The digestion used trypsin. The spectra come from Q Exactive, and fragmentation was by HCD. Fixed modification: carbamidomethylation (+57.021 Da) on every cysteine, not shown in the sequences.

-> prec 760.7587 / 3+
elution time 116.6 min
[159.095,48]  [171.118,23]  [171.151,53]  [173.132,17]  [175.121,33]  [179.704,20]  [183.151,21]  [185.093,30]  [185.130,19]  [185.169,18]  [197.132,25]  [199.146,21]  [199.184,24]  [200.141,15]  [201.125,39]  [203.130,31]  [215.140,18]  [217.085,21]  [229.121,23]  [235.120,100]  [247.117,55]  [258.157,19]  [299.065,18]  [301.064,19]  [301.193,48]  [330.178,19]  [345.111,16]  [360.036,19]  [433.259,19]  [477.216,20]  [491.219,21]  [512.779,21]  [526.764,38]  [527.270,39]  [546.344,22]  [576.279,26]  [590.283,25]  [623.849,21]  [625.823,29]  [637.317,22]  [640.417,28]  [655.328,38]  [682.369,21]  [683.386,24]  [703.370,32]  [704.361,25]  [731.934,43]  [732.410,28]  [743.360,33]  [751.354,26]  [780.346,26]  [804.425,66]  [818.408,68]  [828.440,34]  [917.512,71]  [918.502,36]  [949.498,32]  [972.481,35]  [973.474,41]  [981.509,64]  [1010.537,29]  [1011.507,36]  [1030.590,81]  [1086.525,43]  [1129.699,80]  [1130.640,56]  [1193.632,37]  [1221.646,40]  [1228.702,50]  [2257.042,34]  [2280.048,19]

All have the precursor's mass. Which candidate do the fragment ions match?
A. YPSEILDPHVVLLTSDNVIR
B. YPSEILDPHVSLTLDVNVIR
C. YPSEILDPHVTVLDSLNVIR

A
Per candidate, the matched b and y ions number 15 for A, 10 for B and 10 for C.

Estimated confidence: near certain
Fragment annotation: y9 = 1030.590 | y8 = 917.512 | b7 = 818.408 | y7 = 804.425 | y11 = 1228.702 | y13++ = 731.934 | b9++ 13C = 527.270 | int(PSEILD) = 655.328 | b9++ = 526.764 | y1 = 175.121 | b6 = 703.370 | y18++ = 1010.537 | b11++ = 625.823 | b10++ = 576.279 | b5 = 590.283 | y12++ = 683.386 | int(PHVVL) = 546.344 | b12++ = 682.369 | int(PHVV) = 433.259